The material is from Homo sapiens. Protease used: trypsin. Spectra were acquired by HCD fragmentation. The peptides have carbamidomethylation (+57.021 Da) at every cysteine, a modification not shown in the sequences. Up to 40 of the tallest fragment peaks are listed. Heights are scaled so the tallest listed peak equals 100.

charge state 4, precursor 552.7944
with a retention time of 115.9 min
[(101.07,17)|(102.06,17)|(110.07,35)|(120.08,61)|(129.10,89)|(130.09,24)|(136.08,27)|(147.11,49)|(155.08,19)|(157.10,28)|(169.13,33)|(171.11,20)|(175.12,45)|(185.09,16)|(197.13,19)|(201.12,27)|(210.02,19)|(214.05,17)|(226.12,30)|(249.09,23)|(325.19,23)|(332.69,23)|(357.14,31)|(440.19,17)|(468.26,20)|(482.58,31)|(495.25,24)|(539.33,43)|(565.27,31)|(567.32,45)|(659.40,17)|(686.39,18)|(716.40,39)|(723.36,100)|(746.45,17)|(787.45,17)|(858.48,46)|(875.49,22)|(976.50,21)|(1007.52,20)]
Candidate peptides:
* NKPQVPVPGSDISETQVERK, probability 0.90
PTMs: none
Formula: C94H158N28O33
Monoisotopic mass: 2207.1546 Da
Precursor error: -2.8 ppm
Intensity explained: 46%
Cleavages seen: 6 of 19
Observed mass: 2207.148 Da
Stretches of unproven order: N1-Q4, P8-I12, S13-R19
Labelled peaks:
147.11 → y1
976.50 → y8
723.36 → y13^2
482.58 → y13^3
468.26 → b4
567.32 → b5
332.69 → b6^2
129.10 → y1-18
130.09 → y1-17
226.12 → b2-17
539.33 → a5
325.19 → internal-PQV
357.14 → internal-PGSD
101.07 → Q immonium
102.06 → E immonium